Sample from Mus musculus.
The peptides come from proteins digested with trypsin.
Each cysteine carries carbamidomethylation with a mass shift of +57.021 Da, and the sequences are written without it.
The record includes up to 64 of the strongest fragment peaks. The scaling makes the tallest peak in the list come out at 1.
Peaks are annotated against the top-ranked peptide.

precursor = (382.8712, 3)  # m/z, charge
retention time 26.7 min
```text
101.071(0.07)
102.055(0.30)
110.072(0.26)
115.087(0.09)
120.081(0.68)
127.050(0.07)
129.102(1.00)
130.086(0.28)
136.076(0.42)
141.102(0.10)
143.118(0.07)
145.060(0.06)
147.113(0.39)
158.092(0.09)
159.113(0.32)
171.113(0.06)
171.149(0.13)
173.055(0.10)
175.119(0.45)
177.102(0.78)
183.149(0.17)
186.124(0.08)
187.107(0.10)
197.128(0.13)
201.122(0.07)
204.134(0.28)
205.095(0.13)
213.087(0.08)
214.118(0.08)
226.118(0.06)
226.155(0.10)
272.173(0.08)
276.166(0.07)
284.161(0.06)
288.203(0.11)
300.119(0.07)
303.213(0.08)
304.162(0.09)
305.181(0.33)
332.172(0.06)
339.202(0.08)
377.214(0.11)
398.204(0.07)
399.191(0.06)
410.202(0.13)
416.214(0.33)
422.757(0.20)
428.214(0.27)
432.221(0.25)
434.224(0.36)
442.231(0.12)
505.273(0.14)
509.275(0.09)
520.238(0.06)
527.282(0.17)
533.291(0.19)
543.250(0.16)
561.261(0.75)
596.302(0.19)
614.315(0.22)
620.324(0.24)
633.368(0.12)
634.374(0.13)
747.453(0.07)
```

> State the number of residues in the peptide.
11 residues in total.

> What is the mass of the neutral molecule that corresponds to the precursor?
Take the m/z, subtract 1.00728, multiply what remains by 3, and you get 1145.592 Da.

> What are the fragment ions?
Imm-E	102.055
y1-H2O	129.102
y1-NH3	130.086
y1	147.113
y2-H2O	186.124
y2-NH3	187.107
y2	204.134
b2	226.155
int. PDS	300.119
y3	305.181
b4-H2O	410.202
y4-H2O	416.214
b4	428.214
y4	434.224
b5-H2O	509.275
b5	527.282
y5	533.291
b6-H2O	596.302
b6	614.315
y6	620.324

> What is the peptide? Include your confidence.
KPDSVSVETGK
How sure: 99%

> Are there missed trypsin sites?
Zero missed sites.

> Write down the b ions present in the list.
b2, b4, b5 and b6.

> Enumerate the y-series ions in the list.
y1, y2, y3, y4, y5 and y6.

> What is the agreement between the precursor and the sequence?
m/z calculated: 382.8715. Resulting error: -0.9 ppm.